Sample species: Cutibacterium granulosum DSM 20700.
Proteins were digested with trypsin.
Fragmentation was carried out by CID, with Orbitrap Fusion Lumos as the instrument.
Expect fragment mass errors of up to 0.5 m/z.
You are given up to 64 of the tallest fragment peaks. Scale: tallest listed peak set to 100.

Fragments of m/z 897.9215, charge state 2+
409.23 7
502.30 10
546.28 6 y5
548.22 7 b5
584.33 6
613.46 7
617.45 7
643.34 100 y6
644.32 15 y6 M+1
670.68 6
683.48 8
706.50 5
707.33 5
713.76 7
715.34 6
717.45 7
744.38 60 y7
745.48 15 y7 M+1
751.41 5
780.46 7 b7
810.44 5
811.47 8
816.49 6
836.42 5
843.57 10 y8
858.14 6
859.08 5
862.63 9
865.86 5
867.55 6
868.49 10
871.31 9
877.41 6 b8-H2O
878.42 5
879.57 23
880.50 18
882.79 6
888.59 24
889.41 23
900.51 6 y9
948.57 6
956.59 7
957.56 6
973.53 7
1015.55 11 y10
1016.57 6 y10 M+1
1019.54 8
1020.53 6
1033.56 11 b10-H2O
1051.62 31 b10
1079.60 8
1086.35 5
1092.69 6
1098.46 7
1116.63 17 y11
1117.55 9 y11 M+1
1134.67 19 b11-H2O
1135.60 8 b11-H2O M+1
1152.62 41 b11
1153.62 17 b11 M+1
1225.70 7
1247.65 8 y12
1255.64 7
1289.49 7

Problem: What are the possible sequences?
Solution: SSLM[Oxidation]LMTDGVTPGNEAR
Est. probability: 90%
Other contenders: SSLMLM[Oxidation]TDGVTPGNEAR 10%

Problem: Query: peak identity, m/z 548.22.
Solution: It is b5 at m/z 548.22: the first 5 residues (SSLML), charge 1+.

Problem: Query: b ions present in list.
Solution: b5, b7, b10 and b11.